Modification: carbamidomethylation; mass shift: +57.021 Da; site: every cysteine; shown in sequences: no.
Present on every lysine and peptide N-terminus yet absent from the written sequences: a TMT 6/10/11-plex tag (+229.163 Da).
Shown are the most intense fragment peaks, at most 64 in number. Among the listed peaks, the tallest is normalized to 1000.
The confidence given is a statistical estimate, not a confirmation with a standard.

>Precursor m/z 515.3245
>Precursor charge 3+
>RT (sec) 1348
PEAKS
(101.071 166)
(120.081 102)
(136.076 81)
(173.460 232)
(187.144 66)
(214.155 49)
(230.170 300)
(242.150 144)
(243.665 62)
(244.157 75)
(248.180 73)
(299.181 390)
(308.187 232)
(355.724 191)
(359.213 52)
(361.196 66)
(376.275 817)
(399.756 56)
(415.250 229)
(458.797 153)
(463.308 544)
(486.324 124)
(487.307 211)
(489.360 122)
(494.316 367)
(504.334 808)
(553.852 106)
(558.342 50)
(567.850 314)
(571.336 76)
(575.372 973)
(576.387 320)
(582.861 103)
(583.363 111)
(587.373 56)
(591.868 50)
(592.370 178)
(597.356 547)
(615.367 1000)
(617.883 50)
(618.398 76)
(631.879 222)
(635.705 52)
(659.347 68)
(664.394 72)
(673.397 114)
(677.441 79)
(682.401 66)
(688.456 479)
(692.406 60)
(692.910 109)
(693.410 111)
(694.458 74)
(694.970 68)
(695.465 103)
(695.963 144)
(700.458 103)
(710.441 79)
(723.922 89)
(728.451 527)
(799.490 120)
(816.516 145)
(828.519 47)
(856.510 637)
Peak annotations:
Q immonium 101.071
internal-IQ-CO 214.155
whole tag 230.170
internal-IQ 242.150
y2-NH3^2+ 244.157
y1 376.275
b2 415.250
a3 486.324
y2-NH3 487.307
y2 504.334
y3-NH3 558.342
y3 575.372
a4 587.373
b4-H2O 597.356
b4 615.367
y4 688.456
a5 700.458
b5-H2O 710.441
b5 728.451
y5-NH3 799.490
y5 816.516
a6 828.519
b6 856.510
Candidate: GQVTIQLAQK - 0.99
Molecular formula: C63[13C]8H124N16[15N]2O19; Monoisotopic mass: 1542.9499 Da; Backbone bonds with an ion: 7 of 9; From protein: SUN domain-containing protein 5 (SUN5, Q8TC36); Protein's organism: Homo sapiens

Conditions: Species sampled: Homo sapiens. Enzymatic digestion was performed using trypsin. Fragmentation by HCD; spectra measured on Orbitrap Fusion.